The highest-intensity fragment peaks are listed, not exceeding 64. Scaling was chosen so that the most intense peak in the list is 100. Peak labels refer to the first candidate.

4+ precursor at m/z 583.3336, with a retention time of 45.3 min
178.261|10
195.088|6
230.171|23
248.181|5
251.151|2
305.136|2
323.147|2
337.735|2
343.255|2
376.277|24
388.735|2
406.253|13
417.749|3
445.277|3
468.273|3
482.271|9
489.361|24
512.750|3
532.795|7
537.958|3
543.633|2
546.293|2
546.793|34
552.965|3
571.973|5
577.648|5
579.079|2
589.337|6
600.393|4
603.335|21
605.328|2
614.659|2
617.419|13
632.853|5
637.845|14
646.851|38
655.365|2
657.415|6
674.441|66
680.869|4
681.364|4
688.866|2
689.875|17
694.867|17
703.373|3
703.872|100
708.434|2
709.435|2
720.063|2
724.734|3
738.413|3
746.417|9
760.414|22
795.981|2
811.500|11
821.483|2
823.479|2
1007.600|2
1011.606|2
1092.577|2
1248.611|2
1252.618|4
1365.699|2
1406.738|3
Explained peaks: 376.277 -> y_1, 489.361 -> y_2, 617.419 -> y_3, 674.441 -> y_4, 811.500 -> y_5, 406.253 -> y_5(2+), 337.735 -> b_2(2+), 417.749 -> b_3(2+), 482.271 -> b_4(2+), 1092.577 -> b_5, 546.793 -> b_5(2+), 603.335 -> b_6(2+), 646.851 -> b_7(2+), 1406.738 -> b_8, 703.872 -> b_8(2+), 760.414 -> b_9(2+), 552.965 -> b_10(3+), 571.973 -> b_11(3+), 614.659 -> b_12(3+), 600.393 -> y_3-17, 657.415 -> y_4-17, 637.845 -> b_7-18(2+), 694.867 -> b_8-18(2+), 579.079 -> precursor-17(4+), 195.088 -> internal-HG, 251.151 -> internal-LH, 323.147 -> internal-HGQ, 230.171 -> whole tag
Hits: {"(tmt)-SK(tmt)C(cam)EELSNLHGQLK(tmt)": "near certain"}
Calculated monoisotopic mass: 2329.3033 Da
Precursor mass error: +0.9 ppm
Explained intensity: 78%
Bonds covered: 12 of 13
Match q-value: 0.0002
Precursor neutral mass: 2329.305 Da
Order not fixed by the main ion series: S1-K2

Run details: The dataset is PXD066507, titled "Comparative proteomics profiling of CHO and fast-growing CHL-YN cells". The biological source of the sample is Cricetulus griseus. Sample conditions: tmt channels: CHO-K1-IgG cells, CHL-YN-IgG cells, lung tissue (triplicates); fraction: 12. Proteolysis was carried out with trypsin. The measurements used Orbitrap Fusion Lumos as the mass spectrometer and HCD for fragmentation.